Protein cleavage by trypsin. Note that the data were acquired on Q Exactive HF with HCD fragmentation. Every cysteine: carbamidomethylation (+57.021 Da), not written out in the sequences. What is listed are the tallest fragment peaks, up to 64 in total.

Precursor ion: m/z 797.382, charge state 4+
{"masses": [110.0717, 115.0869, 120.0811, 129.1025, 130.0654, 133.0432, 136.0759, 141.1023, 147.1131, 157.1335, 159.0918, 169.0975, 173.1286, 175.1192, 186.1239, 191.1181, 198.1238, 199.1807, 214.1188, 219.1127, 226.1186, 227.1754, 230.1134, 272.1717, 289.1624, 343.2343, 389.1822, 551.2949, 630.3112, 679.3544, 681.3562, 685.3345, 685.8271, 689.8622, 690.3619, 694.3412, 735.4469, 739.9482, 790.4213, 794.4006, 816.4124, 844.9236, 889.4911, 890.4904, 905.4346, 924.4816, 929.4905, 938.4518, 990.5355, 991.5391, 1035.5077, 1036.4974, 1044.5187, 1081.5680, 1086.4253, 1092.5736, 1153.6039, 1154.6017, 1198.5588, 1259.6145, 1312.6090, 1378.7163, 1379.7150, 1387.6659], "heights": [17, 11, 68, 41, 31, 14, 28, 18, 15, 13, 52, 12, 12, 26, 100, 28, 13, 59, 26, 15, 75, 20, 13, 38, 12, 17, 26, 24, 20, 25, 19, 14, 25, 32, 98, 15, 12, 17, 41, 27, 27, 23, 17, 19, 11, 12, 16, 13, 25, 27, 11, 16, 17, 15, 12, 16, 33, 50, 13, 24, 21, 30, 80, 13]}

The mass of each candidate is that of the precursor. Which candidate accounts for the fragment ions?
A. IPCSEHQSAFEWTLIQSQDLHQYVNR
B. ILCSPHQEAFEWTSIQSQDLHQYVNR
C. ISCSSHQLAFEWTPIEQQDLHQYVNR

Candidate B. Matched b and y ions by option: 11 for A, 16 for B and 7 for C.

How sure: confident
What each peak is: imm. H 110.0717, imm. F 120.0811, imm. C(cam) 133.0432, imm. Y 136.0759, imm. W 159.0918, y1 175.1192, a2 199.1807, b2 227.1754, y2 289.1624, y4 551.2949, y10++ 630.3112, y5 679.3544, y11-H2O++ 685.3345, y11-NH3++ 685.8271, y11++ 694.3412, y13++ 794.4006, y6 816.4124, y14++ 844.9236, y7 929.4905, b9 1036.4974, y8 1044.5187, y10 1259.6145, b11 1312.6090, y11 1387.6659